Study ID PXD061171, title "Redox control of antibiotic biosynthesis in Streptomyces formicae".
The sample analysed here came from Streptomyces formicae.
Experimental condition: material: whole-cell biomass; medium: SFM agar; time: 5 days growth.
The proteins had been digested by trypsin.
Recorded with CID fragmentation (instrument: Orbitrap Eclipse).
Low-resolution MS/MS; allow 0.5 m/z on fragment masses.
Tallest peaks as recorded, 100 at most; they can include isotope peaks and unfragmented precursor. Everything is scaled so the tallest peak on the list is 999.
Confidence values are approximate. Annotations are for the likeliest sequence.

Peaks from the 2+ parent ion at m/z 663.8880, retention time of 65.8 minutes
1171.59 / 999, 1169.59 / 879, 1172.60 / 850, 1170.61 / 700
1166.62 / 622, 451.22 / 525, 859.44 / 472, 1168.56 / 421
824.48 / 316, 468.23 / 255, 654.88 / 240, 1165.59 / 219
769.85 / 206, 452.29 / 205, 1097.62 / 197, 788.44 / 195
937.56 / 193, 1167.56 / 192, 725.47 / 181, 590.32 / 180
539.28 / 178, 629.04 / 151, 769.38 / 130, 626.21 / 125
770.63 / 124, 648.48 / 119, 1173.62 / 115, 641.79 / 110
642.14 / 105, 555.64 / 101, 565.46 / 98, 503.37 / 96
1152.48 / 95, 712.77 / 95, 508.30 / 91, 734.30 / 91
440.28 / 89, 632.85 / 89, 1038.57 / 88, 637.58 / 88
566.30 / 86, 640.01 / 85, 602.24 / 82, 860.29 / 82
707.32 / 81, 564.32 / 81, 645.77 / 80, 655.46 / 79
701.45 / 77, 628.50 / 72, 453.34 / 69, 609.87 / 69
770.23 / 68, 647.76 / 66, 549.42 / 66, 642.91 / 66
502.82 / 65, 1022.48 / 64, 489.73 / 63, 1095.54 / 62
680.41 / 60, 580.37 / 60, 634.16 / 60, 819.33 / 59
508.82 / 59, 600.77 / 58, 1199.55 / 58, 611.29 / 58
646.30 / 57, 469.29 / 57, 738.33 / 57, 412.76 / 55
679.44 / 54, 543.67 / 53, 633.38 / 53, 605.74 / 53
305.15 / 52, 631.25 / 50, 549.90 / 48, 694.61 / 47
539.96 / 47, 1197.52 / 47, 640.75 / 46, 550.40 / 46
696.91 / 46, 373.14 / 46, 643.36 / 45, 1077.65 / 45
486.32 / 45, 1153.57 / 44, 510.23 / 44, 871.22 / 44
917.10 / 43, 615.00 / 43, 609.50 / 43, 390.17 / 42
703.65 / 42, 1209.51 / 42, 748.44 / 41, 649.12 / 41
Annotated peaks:
390.17 y4
503.37 y5 +L
602.24 y6 +V
701.45 y7 +V
788.44 y8 +S
859.44 y9 +A
468.23 b1 +(+304.21)-Y
539.28 b2 +A
626.21 b3 +S
725.47 b4 +V
824.48 b5 +V
937.56 b6 +L
1038.57 b7 +T
1095.54 b8 +G
1152.48 b9 +G
373.14 y4-NH3
486.32 y5-NH3
707.32 b4-H2O
1077.65 b8-H2O
440.28 a1
654.88 prec-H2O^2
469.29 b1 isotope
860.29 y9 isotope
1153.57 b9 isotope
Possible peptides:
#1 (+304.21)-YASVVLTGGR [firm]
PTMs: a TMTpro tag on the N-terminus; Elemental formula: C53[13C]7H100N14[15N]2O17; Monoisotopic mass: 1325.7628 Da; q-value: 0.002; Organism: Streptomyces formicae; Observed mass: 1325.761 Da; Stretches of unproven order: none